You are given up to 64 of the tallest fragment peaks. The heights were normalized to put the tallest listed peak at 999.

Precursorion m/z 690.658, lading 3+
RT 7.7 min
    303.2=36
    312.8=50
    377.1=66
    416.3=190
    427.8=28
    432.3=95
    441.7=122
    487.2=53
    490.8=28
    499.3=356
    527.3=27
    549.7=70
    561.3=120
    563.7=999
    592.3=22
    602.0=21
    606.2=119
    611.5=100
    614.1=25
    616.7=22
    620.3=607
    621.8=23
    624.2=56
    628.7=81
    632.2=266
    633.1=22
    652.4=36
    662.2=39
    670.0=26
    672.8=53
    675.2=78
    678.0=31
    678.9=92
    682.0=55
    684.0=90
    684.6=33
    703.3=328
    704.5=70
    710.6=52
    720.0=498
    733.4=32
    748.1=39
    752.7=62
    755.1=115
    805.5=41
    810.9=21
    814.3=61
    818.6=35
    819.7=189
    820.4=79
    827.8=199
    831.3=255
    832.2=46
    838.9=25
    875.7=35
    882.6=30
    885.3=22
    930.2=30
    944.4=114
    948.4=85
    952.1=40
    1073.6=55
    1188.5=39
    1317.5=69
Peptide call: [TMT6plex]-ADAHEEDELQAAEEQR
Conf.: 99%
Runners-up: n/a
Molecular formula: C81[13C]4H133N24[15N]O35 | Calculated monoisotopic mass: 2068.9500 Da | Intensity explained: 78% | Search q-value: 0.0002 | Protein: Coiled-coil domain-containing protein 93 (Ccdc93, Q8R3S9) | Organism: Mus musculus | Precursor neutral mass: 2068.952 Da | Residues whose order the peaks leave open: none
Interpreted peaks: 563.7 [b8++], 620.3 [b9++], 720.0 [b11++], 499.3 [b7++], 703.3 [y6], 632.2 [y5], 831.3 [y7], 827.8 [y14++], 416.3 [b2], 819.7 [b13++ or y14-NH3++], 441.7 [b6++], 561.3 [y4], 606.2 [b4-H2O], 755.1 [b12++], 944.4 [y8], 611.5 [b9-H2O++], 432.3 [y3], 948.4 [b15++], 704.5 [y6 isotope], 1317.5 [y11], 814.3 [y7-NH3], 624.2 [b4], 1073.6 [y9], 487.2 [b3], 312.8 [b4++], 832.2 [y7 isotope], 1188.5 [y10], 303.2 [y2], 633.1 [y5 isotope], 885.3 [y15++]

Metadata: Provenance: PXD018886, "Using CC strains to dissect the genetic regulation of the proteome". The sample material stems from Mus musculus. The sample: material: liver; strain: Collaborative Cross inbred strains (mixed); mixed: 10 Collaborative Cross mice of both sexes plus pooled reference channel. Protease: trypsin. Acquired on Orbitrap Fusion Lumos with CID. Low-resolution MS/MS; allow 0.5 m/z on fragment masses.